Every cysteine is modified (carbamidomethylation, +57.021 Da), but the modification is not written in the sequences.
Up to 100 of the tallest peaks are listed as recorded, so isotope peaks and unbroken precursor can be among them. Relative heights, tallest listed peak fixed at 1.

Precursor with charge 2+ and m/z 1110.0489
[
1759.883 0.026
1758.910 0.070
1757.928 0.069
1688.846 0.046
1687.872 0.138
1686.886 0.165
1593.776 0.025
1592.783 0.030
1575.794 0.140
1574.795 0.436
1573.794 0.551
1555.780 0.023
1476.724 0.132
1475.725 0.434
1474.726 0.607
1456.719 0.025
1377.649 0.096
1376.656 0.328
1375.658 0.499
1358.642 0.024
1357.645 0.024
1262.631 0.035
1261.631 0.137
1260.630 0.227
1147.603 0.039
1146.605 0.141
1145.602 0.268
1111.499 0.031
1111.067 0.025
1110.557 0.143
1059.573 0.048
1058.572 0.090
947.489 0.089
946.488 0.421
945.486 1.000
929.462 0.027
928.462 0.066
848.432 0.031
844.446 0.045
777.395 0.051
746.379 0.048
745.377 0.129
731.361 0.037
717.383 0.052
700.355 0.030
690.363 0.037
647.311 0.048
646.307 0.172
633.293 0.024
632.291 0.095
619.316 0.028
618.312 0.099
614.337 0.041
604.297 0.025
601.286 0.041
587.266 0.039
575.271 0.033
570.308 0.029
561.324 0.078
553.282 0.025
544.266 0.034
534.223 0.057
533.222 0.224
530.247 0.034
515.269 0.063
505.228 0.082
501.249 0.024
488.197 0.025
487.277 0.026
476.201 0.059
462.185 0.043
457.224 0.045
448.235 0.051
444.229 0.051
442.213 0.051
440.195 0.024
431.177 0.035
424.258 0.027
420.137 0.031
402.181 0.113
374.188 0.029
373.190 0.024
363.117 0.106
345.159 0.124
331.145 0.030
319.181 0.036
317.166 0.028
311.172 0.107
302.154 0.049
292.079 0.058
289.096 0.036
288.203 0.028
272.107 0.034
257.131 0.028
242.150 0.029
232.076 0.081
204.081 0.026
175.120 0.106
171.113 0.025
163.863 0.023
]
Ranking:
1. GLMCAIVVDDSIPASELCLR (confident)
Elemental formula: C93H159N25O31S3; Calculated monoisotopic mass: 2218.0796 Da; Protein: Ornithine aminotransferase (101738901, A0A8R2ASW3); Taxon: Bombyx mori; Precursor neutral mass: 2218.083 Da; Residues the ladder does not order: G1-L2
Annotation:
171.11 → b2
175.12 → y1
204.08 → internal CA-28
232.08 → internal CA
288.20 → y2
292.08 → internal MC
302.15 → b3
345.16 → internal CAI
363.12 → internal MCA
431.18 → internal DDSI
444.23 → internal CAIV
448.24 → y3
462.19 → b4
476.20 → internal LMCA
505.23 → a5
533.22 → b5
534.22 → b5+i
561.32 → y4
618.31 → a6
619.32 → a6+i
646.31 → b6
647.31 → b6+i
690.36 → y5
717.38 → a7
745.38 → b7
746.38 → b7+i
777.40 → y6
844.45 → b8
848.43 → y7
928.46 → y8-17
929.46 → y8-17+i
945.49 → y8
946.49 → y8+i
947.49 → y8+2i
1058.57 → y9
1059.57 → y9+i
1145.60 → y10
1146.61 → y10+i
1147.60 → y10+2i
1260.63 → y11
1261.63 → y11+i
1262.63 → y11+2i
1357.65 → y12-18
1358.64 → y12-17
1375.66 → y12
1376.66 → y12+i
1377.65 → y12+2i
1456.72 → y13-18
1474.73 → y13
1475.73 → y13+i
1476.72 → y13+2i
1555.78 → y14-18
1573.79 → y14
1574.80 → y14+i
1575.79 → y14+2i
1686.89 → y15
1757.93 → y16

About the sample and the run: Origin (species): Bombyx mori. The sample: material: whole animal; time: pupa, day 3 post-pupation; stage: pupa. Digestion protease: trypsin. Peptides were fragmented with HCD and the spectra were recorded on Orbitrap Exploris 480.